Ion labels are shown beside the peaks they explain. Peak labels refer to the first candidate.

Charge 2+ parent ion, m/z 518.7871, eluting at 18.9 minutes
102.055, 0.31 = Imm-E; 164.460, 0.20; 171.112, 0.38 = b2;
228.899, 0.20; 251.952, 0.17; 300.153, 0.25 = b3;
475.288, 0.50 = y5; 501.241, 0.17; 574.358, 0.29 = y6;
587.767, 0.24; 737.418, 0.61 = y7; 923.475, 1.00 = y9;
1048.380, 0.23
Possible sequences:
1. LGEYVSALGK - 0.99
Theoretical neutral mass: 1035.5601 Da
Precursor mass error: -0.4 ppm
Share of listed intensity explained: 73%
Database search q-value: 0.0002
Protein's organism: Eubacterium maltosivorans
Precursor neutral mass: 1035.560 Da

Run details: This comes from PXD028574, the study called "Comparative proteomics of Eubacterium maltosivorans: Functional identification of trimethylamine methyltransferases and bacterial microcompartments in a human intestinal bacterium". This one is from Eubacterium maltosivorans. Eubacterium maltosivorans, a human gut bacterium, was grown on different quaternary amines (carnitine, choline, betaine) and a further condition to identify proteins such as trimethylamine methyltransferases and bacterial microcompartment proteins involved in their degradation. Each condition was done in two biological replicates and analysed by shotgun proteomics. Recorded for this sample: material: cells; medium: basal medium with 2.5 g/L peptone and 2.5 g/L yeast extract; time: late exponential phase. Proteolytic enzyme: trypsin. Instrument and fragmentation method: Orbitrap Exploris 480, HCD.